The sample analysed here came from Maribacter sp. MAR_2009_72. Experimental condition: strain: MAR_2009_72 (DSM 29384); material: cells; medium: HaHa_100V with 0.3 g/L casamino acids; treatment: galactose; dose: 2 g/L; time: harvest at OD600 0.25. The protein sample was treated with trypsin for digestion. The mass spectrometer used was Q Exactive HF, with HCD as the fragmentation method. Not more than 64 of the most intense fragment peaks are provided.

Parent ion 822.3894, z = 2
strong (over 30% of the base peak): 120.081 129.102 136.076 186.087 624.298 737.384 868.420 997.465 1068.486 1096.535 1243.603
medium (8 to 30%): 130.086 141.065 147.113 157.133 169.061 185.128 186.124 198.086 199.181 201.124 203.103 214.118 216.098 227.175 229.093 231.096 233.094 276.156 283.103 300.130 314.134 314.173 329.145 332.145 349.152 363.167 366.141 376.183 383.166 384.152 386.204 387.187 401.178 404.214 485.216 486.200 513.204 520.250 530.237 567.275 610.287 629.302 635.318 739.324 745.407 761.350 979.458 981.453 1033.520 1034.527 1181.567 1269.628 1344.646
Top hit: ANNTFVEMLGYQEK
Estimated probability: 99%
Close rivals: none
Modified residues: none
Elemental formula: C72H110N18O24S
Share of listed intensity explained: 67%
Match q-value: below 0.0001
Assigned peaks: 997.465 = y8 | 1096.535 = y9 | 624.298 = y5 | 1243.603 = y10 | 868.420 = y7 | 186.087 = b2 | 129.102 = y1-H2O | 737.384 = y6 | 120.081 = imm F | 136.076 = imm Y | 567.275 = y4 | 216.098 = internal NT | 404.214 = y3 | 147.113 = y1 | 383.166 = b4-H2O | 1344.646 = y11 | 387.187 = y3-NH3 | 979.458 = y8-H2O | 401.178 = b4 | 276.156 = y2 | 300.130 = b3 | 386.204 = y3-H2O | 283.103 = b3-NH3 | 229.093 = internal NN | 198.086 = internal NT-H2O | 363.167 = internal NTF | 384.152 = b4-NH3 | 130.086 = y1-NH3 | 530.237 = b5-H2O | 349.152 = internal GYQ | 169.061 = b2-NH3 | 629.302 = b6-H2O